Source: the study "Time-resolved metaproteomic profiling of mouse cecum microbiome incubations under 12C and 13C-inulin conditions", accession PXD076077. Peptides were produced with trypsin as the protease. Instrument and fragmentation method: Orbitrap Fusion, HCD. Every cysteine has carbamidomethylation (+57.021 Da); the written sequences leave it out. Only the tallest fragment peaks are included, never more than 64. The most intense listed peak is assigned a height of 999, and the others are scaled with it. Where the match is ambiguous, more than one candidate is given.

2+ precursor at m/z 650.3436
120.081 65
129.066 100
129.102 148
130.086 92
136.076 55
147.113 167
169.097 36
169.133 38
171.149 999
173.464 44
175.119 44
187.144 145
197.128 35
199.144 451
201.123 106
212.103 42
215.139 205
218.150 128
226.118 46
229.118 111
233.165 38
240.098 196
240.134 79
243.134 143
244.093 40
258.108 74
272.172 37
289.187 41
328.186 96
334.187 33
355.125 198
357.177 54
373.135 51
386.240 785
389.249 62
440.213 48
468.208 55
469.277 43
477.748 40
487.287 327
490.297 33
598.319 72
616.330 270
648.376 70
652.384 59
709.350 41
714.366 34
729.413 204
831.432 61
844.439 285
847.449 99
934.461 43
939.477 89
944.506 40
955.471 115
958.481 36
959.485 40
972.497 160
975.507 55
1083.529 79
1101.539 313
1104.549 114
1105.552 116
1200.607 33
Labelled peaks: 147.113 -> y1 +K; 218.150 -> y2 +A; 289.187 -> y3 +A; 386.240 -> y4 +P; 487.287 -> y5 +T; 616.330 -> y6 +E; 729.413 -> y7 +L; 844.439 -> y8 +D; 972.497 -> y9 +Q; 1101.539 -> y10 +E; 1200.607 -> y11 +V; 199.144 -> b2 +VV; 328.186 -> b3 +E; 129.102 -> y1-18; 130.086 -> y1-17; 201.123 -> y2-17; 469.277 -> y5-18; 598.319 -> y6-18; 955.471 -> y9-17; 477.748 -> y9-18(2+); 1083.529 -> y10-18; 171.149 -> a2; 169.097 -> int. PA; 215.139 -> int. LE-28; 229.118 -> int. VE; 240.098 -> int. EQ-18; 240.134 -> int. PAA; 243.134 -> int. LE; 244.093 -> int. QD; 258.108 -> int. EQ; 355.125 -> int. EQD-18; 357.177 -> int. VEQ; 373.135 -> int. EQD
Best candidate: VVEQDLETPAAK
P(correct): 99%
Next best: none in contention
Mods: none; Calculated mass: 1298.6718 Da; Cleavages seen: 11 of 11; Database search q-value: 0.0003; Measured neutral mass: 1298.673 Da; Order not fixed by the main ion series: none